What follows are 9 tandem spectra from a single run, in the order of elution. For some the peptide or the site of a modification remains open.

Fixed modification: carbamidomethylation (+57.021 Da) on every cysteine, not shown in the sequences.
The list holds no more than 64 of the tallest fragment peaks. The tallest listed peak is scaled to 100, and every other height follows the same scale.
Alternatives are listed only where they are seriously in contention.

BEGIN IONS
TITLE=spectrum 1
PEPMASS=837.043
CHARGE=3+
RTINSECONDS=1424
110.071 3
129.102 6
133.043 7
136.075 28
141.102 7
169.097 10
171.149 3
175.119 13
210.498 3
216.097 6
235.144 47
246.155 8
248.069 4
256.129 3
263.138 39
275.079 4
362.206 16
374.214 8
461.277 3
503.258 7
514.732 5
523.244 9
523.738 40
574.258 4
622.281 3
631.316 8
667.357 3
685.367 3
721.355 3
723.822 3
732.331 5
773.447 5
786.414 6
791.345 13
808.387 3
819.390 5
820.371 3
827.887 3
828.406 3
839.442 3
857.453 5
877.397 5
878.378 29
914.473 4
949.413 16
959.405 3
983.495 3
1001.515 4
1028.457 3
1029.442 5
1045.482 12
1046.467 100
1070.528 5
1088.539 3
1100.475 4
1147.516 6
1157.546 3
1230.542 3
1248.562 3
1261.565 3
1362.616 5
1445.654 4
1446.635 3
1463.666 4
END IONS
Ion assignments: 175.119: y1 +R, 246.155: y2 +A, 374.214: y3 +Q, 503.258: y4 +Q(deam), 631.316: y5 +Q, 791.345: y6 +C, 878.378: y7 +S, 949.413: y8 +A, 1046.467: y9 +P, 523.738: y9++, 1147.516: y10 +T, 574.258: y10++, 1261.565: y11 +N, 263.138: b2 +YV, 362.206: b3 +V, 461.277: b4 +V, 685.367: b6 +SH, 786.414: b7 +T, 857.453: b8 +A, 914.473: b9 +G, 1001.515: b10 +S, 1088.539: b11 +S, 1248.562: b12 +C, 1362.616: b13 +N, 1463.666: b14 +T, 732.331: b14++, 1028.457: y9-H2O, 1029.442: y9-NH3, 514.732: y9-H2O++, 622.281: y11-H2O++, 667.357: b6-H2O, 839.442: b8-H2O, 983.495: b10-H2O, 1070.528: b11-H2O, 1230.542: b12-H2O, 1445.654: b14-H2O, 1446.635: b14-NH3, 723.822: b14-NH3++, 235.144: a2, 141.102: PA-CO internal, 169.097: PA internal, 216.097: NT internal, 248.069: SC internal, 256.129: PAS internal, 275.079: CN internal, 110.071: imm(H), 133.043: imm(C(cam)), 136.075: imm(Y)
Rank 1: YVVVSHTAGSSCNTPASCQQ(deam)QAR (prob. 90%) / YVVVSHTAGSSCNTPASCQQQ(deam)AR (prob. 5%)
Measured neutral mass: 2508.107 Da
Stretches of unproven order: Y1-V2, S5-H6

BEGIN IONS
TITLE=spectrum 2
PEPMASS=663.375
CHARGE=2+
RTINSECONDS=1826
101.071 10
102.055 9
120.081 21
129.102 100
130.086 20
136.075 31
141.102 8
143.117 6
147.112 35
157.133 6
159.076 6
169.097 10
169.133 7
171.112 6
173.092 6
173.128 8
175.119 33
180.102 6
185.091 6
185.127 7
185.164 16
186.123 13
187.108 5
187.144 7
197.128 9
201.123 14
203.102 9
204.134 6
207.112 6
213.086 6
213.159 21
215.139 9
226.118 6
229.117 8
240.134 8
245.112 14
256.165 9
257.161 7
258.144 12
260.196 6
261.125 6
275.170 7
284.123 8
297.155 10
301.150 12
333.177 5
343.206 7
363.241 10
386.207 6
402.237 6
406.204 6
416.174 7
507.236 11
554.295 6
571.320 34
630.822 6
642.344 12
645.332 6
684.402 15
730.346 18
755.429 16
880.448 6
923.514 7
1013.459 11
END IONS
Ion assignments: 147.112: y1 +K, 275.170: y2 +Q, 571.320: y5 +PAQ, 684.402: y6 +L, 186.123: b2 +KG, 301.150: b3 +D, 416.174: b4 +N(deam), 642.344: b6 +LI, 755.429: b7 +L, 923.514: b9 +PA, 129.102: y1-H2O, 130.086: y1-NH3, 257.161: y2-H2O, 258.144: y2-NH3, 386.207: y3-NH3, 554.295: y5-NH3, 169.097: b2-NH3, 284.123: b3-NH3, 297.155: PAQ internal, 101.071: imm(Q)
Rank 1: KGDN(deam)LILPAQQK (prob. 98%)
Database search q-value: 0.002
Measured neutral mass: 1324.735 Da
Stretches of unproven order: K1-G2, P8-A9

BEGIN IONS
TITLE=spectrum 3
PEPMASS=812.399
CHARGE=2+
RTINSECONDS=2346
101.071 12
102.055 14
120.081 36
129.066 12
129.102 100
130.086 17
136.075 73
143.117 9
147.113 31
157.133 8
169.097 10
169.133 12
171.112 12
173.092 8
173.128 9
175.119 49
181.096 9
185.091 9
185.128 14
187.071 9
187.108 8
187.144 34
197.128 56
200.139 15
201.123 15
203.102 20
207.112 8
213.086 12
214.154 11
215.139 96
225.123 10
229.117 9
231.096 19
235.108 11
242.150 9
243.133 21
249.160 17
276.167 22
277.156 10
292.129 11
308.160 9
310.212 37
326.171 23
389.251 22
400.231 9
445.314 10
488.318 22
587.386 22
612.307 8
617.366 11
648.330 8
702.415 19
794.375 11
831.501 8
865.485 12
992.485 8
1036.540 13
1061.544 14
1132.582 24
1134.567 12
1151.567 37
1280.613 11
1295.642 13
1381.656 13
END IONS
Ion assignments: 175.119: y1 +R, 276.167: y2 +T, 389.251: y3 +I, 488.318: y4 +V, 587.386: y5 +V, 702.415: y6 +D, 1036.540: y9 +GNY, 1151.567: y10 +N(deam), 1280.613: y11 +E, 1381.656: y12 +T, 243.133: b2 +Q(deam)I, 225.123: b2-H2O, 326.171: b3-H2O, 102.055: a1, 215.139: a2, 136.075: imm(Y)
Rank 1: Q(deam)ITEN(deam)GNYDVVITR (prob. 85%) / QITEN(deam)GNYDVVITR as its M+1 isotope (prob. 15%)
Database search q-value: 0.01
Measured neutral mass: 1622.783 Da
Stretches of unproven order: Q1-I2, G6-Y8

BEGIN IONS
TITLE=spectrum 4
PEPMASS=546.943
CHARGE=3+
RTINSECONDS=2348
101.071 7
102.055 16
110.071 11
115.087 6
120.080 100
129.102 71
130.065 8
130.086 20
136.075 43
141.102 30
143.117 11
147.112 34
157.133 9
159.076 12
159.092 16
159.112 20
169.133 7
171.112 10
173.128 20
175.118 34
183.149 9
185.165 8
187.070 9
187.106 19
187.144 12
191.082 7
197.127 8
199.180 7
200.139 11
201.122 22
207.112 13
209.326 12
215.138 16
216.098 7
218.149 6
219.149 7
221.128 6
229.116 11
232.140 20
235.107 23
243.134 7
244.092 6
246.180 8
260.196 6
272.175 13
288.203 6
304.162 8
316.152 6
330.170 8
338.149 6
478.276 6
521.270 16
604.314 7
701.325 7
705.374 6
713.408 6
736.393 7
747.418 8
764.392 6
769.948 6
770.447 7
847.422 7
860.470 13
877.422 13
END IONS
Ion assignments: 147.112: y1 +K, 521.270: y5, 764.392: y7 +N(deam)K, 129.102: y1-H2O, 130.086: y1-NH3, 272.175: a2, 102.055: imm(E), 136.075: imm(Y), 159.092: imm(W)
Rank 1: IWSVELM(ox)N(deam)KPGGYK (prob. 50%)
Measured neutral mass: 1637.807 Da

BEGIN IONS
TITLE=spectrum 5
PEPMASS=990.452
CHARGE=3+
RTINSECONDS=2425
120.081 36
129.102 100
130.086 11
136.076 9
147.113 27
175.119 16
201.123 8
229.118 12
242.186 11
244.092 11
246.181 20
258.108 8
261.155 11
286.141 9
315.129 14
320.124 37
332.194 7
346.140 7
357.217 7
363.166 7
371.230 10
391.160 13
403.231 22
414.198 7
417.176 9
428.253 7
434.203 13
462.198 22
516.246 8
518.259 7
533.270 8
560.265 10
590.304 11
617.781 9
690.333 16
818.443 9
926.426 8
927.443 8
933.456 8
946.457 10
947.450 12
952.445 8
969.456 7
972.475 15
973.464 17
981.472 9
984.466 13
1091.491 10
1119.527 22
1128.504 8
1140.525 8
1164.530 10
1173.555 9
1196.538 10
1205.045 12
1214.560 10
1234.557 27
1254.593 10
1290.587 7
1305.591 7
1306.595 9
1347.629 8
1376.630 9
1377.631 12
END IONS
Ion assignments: 147.113: y1 +K, 246.181: y2 +V, 926.426: y7, 1234.557: y10 +GNH, 617.781: y10++, 1305.591: y11 +A, 1376.630: y12 +A, 129.102: y1-H2O, 130.086: y1-NH3, 357.217: y3-H2O, 1205.045: y22-H2O++, 1290.587: y24-NH3++, 120.081: imm(F), 136.076: imm(Y), 1306.595: y11 13C, 1377.631: y12 13C
Rank 1: IQ(deam)EGLTATTFEEDGVAAGNHEYCVEVK as its M+1 isotope (prob. 55%)
Measured neutral mass: 2968.334 Da (M+1 peak)

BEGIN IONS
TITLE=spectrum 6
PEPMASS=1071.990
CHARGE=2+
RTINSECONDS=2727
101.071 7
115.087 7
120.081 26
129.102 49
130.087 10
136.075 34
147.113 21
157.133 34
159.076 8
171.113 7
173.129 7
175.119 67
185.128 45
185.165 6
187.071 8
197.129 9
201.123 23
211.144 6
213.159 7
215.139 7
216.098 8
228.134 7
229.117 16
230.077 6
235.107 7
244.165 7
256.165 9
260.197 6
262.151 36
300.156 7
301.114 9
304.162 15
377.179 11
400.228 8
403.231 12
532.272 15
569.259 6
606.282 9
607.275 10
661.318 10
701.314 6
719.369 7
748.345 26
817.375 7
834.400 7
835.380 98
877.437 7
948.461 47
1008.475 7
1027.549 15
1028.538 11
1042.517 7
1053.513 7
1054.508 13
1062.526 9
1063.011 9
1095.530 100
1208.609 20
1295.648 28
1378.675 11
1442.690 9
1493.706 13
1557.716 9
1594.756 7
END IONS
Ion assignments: 175.119: y1 +R, 304.162: y2 +E, 403.231: y3 +V, 532.272: y4 +E, 661.318: y5 +E, 748.345: y6 +S, 835.380: y7 +S, 948.461: y8 +I, 1095.530: y9 +F, 1208.609: y10 +I, 1295.648: y11 +S, 1442.690: y12 +M(ox), 1557.716: y13 +D, 185.128: b2 +AL, 256.165: b3 +A, 701.314: b7, 817.375: y7-H2O, 1378.675: y12-CH4SO, 1493.706: y13-CH4SO, 1594.756: y14-CH4SO, 569.259: b6-NH3, 157.133: a2, 159.076: AN(deam)-CO internal, 173.129: SI-CO internal, 187.071: AN(deam) internal, 201.123: SI internal, 216.098: NT internal, 229.117: EV internal, 230.077: N(deam)N internal, 300.156: LAN(deam) internal, 301.114: AN(deam)N internal, 120.081: imm(F)
Rank 1: ALAN(deam)NTDM(ox)SIFISSEEVER (prob. 75%) / ALANN(deam)TDM(ox)SIFISSEEVER (prob. 25%)
Measured neutral mass: 2141.965 Da

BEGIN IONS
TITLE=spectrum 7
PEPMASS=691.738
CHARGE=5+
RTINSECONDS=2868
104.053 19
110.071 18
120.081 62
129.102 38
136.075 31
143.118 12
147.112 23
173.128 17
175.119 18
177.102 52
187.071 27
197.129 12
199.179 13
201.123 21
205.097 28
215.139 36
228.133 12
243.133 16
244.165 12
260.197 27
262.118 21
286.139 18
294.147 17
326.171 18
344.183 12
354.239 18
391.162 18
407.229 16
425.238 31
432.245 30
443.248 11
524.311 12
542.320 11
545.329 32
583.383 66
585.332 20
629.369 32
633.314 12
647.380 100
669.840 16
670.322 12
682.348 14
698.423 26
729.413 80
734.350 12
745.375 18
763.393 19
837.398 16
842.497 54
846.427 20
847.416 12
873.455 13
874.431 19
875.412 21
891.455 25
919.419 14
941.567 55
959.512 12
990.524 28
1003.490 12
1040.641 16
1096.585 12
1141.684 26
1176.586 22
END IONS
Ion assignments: 175.119: y1 +R, 633.314: y5, 846.427: y7 +NV, 959.512: y8 +L, 1096.585: y9 +H, 670.322: y12++ +GGQ(deam), 1003.490: y18++, 837.398: y22+++, 919.419: y24+++ +MD, 585.332: b6, 698.423: b7 +L, 104.053: imm(M), 110.071: imm(H), 120.081: imm(F), 136.075: imm(Y)
Rank 1: KTNLAGLMDGYFHHEASIEGGQ(deam)HLNVNVMNR as its M+1 isotope (prob. 65%) / KTN(deam)LAGLMDGYFHHEASIEGGQHLNVNVMNR as its M+1 isotope (prob. 20%)
Measured neutral mass: 3453.654 Da (M+1 peak)

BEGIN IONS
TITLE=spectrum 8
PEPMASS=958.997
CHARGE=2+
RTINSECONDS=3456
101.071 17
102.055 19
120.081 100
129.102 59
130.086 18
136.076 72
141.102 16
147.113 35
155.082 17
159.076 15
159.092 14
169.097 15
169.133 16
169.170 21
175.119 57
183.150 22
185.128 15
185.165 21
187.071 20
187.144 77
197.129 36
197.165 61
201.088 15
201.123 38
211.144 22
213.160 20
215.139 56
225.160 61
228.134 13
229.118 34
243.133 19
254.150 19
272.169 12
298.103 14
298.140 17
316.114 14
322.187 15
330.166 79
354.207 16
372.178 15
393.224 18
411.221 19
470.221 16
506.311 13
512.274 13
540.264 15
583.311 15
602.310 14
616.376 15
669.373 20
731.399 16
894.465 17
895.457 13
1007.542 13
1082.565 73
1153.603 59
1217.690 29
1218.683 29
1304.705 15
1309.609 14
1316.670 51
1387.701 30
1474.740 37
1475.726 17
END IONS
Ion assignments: 175.119: y1 +R, 322.187: y2 +F, 393.224: y3 +A, 506.311: y4 +L, 669.373: y5 +Y, 1082.565: y9, 1153.603: y10 +A, 1316.670: y11 +Y, 1387.701: y12 +A, 1474.740: y13 +S, 215.139: b2 +TI, 330.166: b3 +D, 197.129: b2-H2O, 512.274: b5-H2O, 583.311: b6-H2O, 187.144: a2, 159.076: SA internal, 185.128: LA internal, 201.123: LS internal, 229.118: ID internal, 101.071: imm(Q), 120.081: imm(F), 136.076: imm(Y)
Rank 1: TIDLSAYAGQQ(deam)VYLAFR (prob. 50%) / TIDLSAYAGQ(deam)QVYLAFR (prob. 45%)
Measured neutral mass: 1915.979 Da

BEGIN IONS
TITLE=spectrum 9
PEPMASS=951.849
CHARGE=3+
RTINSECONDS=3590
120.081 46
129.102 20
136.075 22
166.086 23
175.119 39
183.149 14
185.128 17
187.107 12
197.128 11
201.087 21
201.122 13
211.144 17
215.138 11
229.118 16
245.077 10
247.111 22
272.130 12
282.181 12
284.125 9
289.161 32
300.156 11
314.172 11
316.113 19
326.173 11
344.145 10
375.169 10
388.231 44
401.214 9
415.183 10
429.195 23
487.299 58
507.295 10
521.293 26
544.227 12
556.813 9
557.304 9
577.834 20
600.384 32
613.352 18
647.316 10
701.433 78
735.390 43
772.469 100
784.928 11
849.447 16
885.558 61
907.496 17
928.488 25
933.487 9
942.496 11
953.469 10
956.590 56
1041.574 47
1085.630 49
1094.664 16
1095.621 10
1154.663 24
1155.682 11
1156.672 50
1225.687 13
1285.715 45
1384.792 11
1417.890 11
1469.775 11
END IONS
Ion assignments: 175.119: y1 +R, 289.161: y2 +N, 388.231: y3 +V, 487.299: y4 +V, 600.384: y5 +L, 701.433: y6 +T, 772.469: y7 +A, 885.558: y8 +L, 956.590: y9 +A, 1085.630: y10 +E, 1156.672: y11 +A, 1285.715: y12 +E, 1384.792: y13 +V, 247.111: b2 +VM(ox), 375.169: b3 +Q, 928.488: b9, 1041.574: b10 +I, 521.293: b10++, 1154.663: b11 +I, 577.834: b11++, 1225.687: b12 +A, 613.352: b12++, 1469.775: b14 +ED, 735.390: b14++, 784.928: b15++ +V, 849.447: b16++ +E, 185.128: LA internal, 197.128: TL-H2O internal, 201.087: AE internal, 201.122: VE-CO internal, 215.138: TL internal, 229.118: VE internal, 245.077: ED internal, 300.156: VEA internal, 314.172: IAE internal, 316.113: AED internal, 344.145: EDV internal, 415.183: AEDV internal
Rank 1: VM(ox)QAGKP(ox)LAIIAEDVEAEALATLVVNR (prob. 60%)
Measured neutral mass: 2852.525 Da

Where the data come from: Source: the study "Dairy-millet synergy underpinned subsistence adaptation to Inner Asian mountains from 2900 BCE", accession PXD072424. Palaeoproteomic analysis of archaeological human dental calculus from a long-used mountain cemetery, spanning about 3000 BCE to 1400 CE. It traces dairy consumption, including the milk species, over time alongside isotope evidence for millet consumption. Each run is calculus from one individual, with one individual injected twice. Sample conditions: organism: Homo sapiens; material: dental calculus; extract: EDTA demineralization, FASP tryptic digest. Digestion: trypsin. Measurements were performed with Q Exactive HF as the instrument.